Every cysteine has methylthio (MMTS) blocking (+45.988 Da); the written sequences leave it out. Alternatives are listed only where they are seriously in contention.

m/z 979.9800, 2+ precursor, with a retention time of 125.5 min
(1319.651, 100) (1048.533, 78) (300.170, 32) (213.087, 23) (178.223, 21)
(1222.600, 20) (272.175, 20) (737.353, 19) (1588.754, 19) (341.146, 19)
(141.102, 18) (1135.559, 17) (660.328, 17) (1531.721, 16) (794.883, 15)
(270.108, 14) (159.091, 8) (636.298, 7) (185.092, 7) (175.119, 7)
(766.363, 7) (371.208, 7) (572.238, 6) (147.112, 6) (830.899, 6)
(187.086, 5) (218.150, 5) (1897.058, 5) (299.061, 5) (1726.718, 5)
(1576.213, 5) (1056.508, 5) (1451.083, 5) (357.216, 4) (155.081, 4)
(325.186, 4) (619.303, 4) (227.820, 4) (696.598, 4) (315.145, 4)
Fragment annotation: {"147.11": "y1+", "218.15": "y2+", "636.30": "y6+", "1048.53": "y10+", "1135.56": "y11+", "1319.65": "y13+", "660.33": "y13++", "1531.72": "y15+", "766.36": "y15++", "1588.75": "y16+", "794.88": "y16++", "300.17": "b2+", "371.21": "b3+", "737.35": "b7+", "1222.60": "b12+", "272.18": "a2+", "155.08": "int(GP)", "185.09": "int(PS)", "213.09": "int(PD)", "270.11": "int(GPD)", "315.15": "int(WAG)", "341.15": "int(AGPD)", "159.09": "Imm-W"}
What it could be:
1. LWAGPDPSSPTLTMSAEAK: very strong, 99%
PTMs: none; Theoretical neutral mass: 1957.9455 Da; Mass error: -0.0 ppm; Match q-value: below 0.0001; Precursor neutral mass: 1957.945 Da; Order taken from the database: L1-W2, P5-D6, P10-L12, M14-E17

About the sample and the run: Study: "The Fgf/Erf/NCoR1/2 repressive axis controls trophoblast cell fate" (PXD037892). In terms of species, the sample is from Mus musculus. The study asks how Fgf/Erk signalling inhibition in mouse trophoblast stem cells turns the repressor Erf into a partner of the NCoR1/2 co-repressor complex to drive differentiation. Flag-tagged Erf or Tbl1x was pulled down from nuclear extracts of PD0325901-treated cells and interactors were identified by mass spectrometry. These two runs are Tbl1x-3xFlag pull-downs after PD treatment. Conditions of this sample: strain: TSGFP trophoblast stem cell line; material: trophoblast stem cells; genotype: Tbl1x-3xFlag overexpression; treatment: PD0325901; dose: 3 µM; extract: anti-FLAG co-immunoprecipitation of nuclear extract, on-bead digest; method: Orbitrap Fusion Lumos. Digestion enzyme: trypsin. Tandem mass spectra were obtained by HCD.